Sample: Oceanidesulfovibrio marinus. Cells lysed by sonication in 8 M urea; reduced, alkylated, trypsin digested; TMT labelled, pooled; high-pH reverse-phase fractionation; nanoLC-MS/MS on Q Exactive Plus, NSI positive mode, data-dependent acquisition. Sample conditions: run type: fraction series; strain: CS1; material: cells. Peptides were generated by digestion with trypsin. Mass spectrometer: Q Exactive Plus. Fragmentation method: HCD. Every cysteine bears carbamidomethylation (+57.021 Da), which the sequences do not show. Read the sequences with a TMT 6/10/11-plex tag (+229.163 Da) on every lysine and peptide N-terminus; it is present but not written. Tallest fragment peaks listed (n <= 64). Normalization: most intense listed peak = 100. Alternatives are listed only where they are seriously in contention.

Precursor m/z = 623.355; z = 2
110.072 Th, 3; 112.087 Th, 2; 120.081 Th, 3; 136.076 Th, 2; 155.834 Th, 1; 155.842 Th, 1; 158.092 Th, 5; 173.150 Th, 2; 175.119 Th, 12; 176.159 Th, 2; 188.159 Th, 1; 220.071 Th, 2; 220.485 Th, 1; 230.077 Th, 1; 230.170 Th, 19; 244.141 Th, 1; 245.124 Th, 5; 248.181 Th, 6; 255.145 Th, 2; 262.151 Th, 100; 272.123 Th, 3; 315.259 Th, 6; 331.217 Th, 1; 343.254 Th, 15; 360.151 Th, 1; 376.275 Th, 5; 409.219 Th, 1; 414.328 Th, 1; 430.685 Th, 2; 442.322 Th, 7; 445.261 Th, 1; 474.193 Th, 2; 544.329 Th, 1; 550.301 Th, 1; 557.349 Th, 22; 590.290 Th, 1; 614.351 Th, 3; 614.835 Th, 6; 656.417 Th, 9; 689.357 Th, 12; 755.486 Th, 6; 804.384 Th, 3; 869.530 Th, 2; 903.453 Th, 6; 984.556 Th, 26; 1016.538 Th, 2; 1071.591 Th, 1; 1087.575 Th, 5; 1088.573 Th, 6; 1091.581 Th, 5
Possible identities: {"LVDVVNDSR": 0.99}
PTMs: only the fixed ones; Formula: C50[13C]4H93N14[15N]O18; Theoretical neutral mass: 1244.6928 Da; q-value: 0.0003
Marked peaks: y1 = 175.12; y2 = 262.15; y5 = 590.29; y6 = 689.36; y7 = 804.38; y8 = 903.45; b1 = 343.25; b2 = 442.32; b3 = 557.35; b4 = 656.42; b5 = 755.49; b6 = 869.53; b7 = 984.56; b8 = 1071.59; y1-NH3 = 158.09; y2-H2O = 244.14; y2-NH3 = 245.12; y3-NH3 = 360.15; y4-NH3 = 474.19; a1 = 315.26; a2 = 414.33; precursor-H2O^2+ = 614.35; precursor-NH3^2+ = 614.84; ND internal = 230.08; immonium R-NH3 = 112.09; whole tag = 230.17